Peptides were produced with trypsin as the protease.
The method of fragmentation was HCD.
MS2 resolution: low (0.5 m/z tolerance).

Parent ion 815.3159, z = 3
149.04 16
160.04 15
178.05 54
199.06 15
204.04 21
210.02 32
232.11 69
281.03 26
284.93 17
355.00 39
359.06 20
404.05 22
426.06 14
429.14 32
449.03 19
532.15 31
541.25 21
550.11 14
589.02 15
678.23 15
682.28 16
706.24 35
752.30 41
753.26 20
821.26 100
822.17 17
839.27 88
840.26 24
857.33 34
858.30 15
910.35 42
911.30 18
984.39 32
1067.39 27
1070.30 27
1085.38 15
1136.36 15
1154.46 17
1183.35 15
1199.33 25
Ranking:
  C(pyrocam)HPATGVDYTC(cam)EC(cam)ASGYQGDGR	75%
Annotation:
- b8+, 821.26
- y8+, 839.27
- y2+, 232.11
- y9+, 910.35
- y7+, 752.30
- b7+, 706.24
- b9+, 984.39
- y5+, 532.15
- b10-H2O+, 1067.39
- y10+, 1070.30
- b2+, 281.03
- y11+, 1199.33
- y8+ 13C, 840.26
- y4+, 404.05
- y7+ 13C, 753.26
- b4+, 449.03
- y9+ 13C, 911.30
- b8+ 13C, 822.17
- b10+, 1085.38
- y6-NH3+ or a7+, 678.23
- b5+, 550.11